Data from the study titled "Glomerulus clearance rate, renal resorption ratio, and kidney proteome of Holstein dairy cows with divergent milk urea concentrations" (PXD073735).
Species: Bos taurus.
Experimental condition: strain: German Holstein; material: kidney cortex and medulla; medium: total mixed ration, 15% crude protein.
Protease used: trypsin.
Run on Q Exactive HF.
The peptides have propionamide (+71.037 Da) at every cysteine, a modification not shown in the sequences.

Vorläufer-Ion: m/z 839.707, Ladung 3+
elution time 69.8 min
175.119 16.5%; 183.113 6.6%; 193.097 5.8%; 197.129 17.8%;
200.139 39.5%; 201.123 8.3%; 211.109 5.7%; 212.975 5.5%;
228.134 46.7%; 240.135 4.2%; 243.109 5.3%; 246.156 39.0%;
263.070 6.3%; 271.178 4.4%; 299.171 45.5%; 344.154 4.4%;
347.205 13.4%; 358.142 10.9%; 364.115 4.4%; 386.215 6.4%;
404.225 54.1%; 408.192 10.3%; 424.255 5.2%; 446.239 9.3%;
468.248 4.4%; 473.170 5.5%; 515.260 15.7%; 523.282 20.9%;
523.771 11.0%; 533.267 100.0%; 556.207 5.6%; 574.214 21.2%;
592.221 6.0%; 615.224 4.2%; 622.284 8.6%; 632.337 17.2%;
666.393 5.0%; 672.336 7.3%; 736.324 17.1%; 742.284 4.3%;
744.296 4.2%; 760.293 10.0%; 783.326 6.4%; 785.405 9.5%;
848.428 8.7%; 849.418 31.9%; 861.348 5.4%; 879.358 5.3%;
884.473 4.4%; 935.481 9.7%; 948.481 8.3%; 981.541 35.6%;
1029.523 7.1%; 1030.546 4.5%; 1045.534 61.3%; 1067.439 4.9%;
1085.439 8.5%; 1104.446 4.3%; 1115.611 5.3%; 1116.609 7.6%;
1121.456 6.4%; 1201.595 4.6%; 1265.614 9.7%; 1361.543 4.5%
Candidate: EVM[Oxidation]DTWTNQMGYPVLNVDNM[Oxidation]K
Certainty: very high
Lower-ranked matches: nothing close
Modifications: oxidation on M3 and oxidation on M20 | Explained intensity: 32% | Backbone bonds with an ion: 10 of 20 | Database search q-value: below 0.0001 | From protein: Glutamyl aminopeptidase (ENPEP, Q32LQ0) | Position in protein: 535-555 | Observed mass: 2516.099 Da | Stretches of unproven order: E1-T5, W6-T7, N8-Q9, G11-Y12, V17-D18, N19-K21
What each peak is: 201.123 -> a(2); 211.109 -> b(2)-H2O; 344.154 -> internal TNQ; 358.142 -> b(3)-H2O; 364.115 -> internal M[Oxidation]DT; 408.192 -> y(3); 424.255 -> internal PVLN; 473.170 -> b(4)-H2O; 574.214 -> b(5)-H2O; 592.221 -> b(5); 622.284 -> y(5); 736.324 -> y(6); 760.293 -> b(6)-H2O; 849.418 -> y(7); 861.348 -> b(7)-H2O; 879.358 -> b(7); 948.481 -> y(8); 981.541 -> y(9)-CH4SO; 1045.534 -> y(9); 1104.446 -> b(9)-NH3; 1121.456 -> b(9); 1265.614 -> y(11)